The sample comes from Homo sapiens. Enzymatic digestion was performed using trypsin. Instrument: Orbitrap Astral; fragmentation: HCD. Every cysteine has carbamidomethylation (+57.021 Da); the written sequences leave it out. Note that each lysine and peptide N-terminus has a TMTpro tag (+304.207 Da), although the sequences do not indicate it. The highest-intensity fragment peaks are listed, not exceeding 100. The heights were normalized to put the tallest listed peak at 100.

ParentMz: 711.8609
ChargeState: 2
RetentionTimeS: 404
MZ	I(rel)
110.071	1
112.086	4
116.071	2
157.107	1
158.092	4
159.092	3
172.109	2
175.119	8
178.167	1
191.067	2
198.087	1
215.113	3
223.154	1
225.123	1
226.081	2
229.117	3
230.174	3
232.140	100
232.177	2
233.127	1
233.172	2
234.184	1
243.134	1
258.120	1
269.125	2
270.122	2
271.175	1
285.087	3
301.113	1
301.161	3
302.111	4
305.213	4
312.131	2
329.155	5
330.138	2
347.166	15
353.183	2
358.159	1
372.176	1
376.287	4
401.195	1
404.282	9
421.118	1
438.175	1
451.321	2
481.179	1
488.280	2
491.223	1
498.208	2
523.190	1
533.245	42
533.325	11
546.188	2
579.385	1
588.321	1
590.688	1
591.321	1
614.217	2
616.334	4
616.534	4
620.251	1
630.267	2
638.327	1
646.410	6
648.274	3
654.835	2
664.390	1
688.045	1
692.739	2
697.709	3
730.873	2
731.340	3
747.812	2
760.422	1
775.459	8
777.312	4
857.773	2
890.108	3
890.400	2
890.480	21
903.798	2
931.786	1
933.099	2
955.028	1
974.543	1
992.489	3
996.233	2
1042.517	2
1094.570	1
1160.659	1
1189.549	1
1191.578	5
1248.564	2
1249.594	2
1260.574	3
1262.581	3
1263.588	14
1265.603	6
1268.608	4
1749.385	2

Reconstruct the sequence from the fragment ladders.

The precursor ion at m/z 711.8609 carries charge 2+, so its neutral mass is 1421.707 Da.

For the y series, read from the C-terminus and start from water plus a proton (19.018):
y1 175.119: +156.101 = R
y2 232.140: +57.021 = G
y3 347.166: +115.026 = maybe D
y4 533.245: +186.079 = W
y5 648.274: +115.029 = D
y6 777.312: +129.038 = E
y7 890.400: +113.088 = L/I
Between the last y ion and the whole peptide (MH+): 532.31 = a gap that fits D + L/I, or E + V, or M + P, after taking off the terminal +304.21 (order open)

b series | from N-terminus | start H+ (1.007):
b1 404.282: +403.275 = V with the terminal +304.21
b2 533.325: +129.043 = E
b3 646.410: +113.085 = L/I
b4 775.459: +129.049 = E
b5 890.480: +115.021 = D
b7 1191.578: +301.098 = a gap that fits D + W (order open)
Subtract the last b ion from the whole peptide (MH+, less water): 213.13 = a gap that fits G + R, or N + V (order open)

The steps fix VELEDW<gap 115.026>GR, where a mass stands for residues that they leave open. Leu and Ile weigh the same, so both are written L.

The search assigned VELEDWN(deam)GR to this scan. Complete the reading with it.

N(deam) weighs 115.027, for the gap of 115.026.
The whole peptide comes to 1421.711 Da, against 1421.707 measured.

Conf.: 0.99
Explained peaks: 112.086 imm(R-NH3), 157.107 y1-H2O, 158.092 y1-NH3, 159.092 imm(W), 175.119 y1, 215.113 y2-NH3, 225.123 internal EL-H2O, 232.140 y2, 243.134 internal EL, 302.111 internal DW, 305.213 intact tag, 329.155 y3-H2O, 330.138 y3-NH3, 347.166 y3, 358.159 internal LED, 372.176 internal ELE, 376.287 a1, 404.282 b1, 533.245 y4, 533.325 b2, 630.267 y5-H2O, 646.410 b3, 648.274 y5, 775.459 b4, 777.312 y6, 890.400 y7, 890.480 b5, 1191.578 b7